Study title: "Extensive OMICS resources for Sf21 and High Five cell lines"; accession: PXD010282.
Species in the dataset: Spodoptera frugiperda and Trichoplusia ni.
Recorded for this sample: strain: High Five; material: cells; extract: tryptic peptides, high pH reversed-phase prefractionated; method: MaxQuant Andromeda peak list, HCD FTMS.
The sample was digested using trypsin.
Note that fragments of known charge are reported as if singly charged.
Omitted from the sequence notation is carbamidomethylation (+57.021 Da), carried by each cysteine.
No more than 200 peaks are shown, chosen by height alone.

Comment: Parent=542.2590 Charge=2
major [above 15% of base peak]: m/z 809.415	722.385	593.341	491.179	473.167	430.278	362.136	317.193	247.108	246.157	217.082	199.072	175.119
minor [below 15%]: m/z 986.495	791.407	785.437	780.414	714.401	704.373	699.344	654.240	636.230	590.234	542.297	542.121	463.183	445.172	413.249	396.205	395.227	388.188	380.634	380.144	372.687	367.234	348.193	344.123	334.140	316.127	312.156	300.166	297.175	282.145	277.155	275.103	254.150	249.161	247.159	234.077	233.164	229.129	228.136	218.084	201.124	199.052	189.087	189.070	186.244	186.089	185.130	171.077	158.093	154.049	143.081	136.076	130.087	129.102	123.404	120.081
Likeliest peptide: (-17.03)-QYSEYLAAR (99%)
Mods: cyclisation to pyroglutamate on the N-terminus
Calculated mass: 1082.5033 Da
Matched intensity: 87%
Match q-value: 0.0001
Protein: Nucleolar protein 16 (LOC113498348, A0A7E5W0M4)
Position in protein: 171-179
Species: Trichoplusia ni
Order taken from the database: Q1-Y2
Peaks accounted for: 136.076 is imm Y, 143.081 is int. AA, 158.093 is y1-NH3, 175.119 is y1, 185.130 is int. LA, 189.087 is int. SE-CO, 199.072 is int. SE-H2O, 217.082 is int. SE, 218.084 is int. SE M+1, 229.129 is y2-NH3, 246.157 is y2, 247.108 is a2, 247.159 is y2 M+1, 249.161 is int. YL-CO, 275.103 is b2, 277.155 is int. YL, 297.175 is y5^2, 300.166 is y3-NH3, 317.193 is y3, 334.140 is a3, 344.123 is b3-H2O, 348.193 is int. YLA, 362.136 is b3, 380.144 is int. YSE, 396.205 is y7-H2O^2, 413.249 is y4-NH3, 430.278 is y4, 463.183 is a4, 473.167 is b4-H2O, 491.179 is b4, 593.341 is y5, 636.230 is b5-H2O, 654.240 is b5, 704.373 is y6-H2O, 722.385 is y6, 791.407 is y7-H2O, 809.415 is y7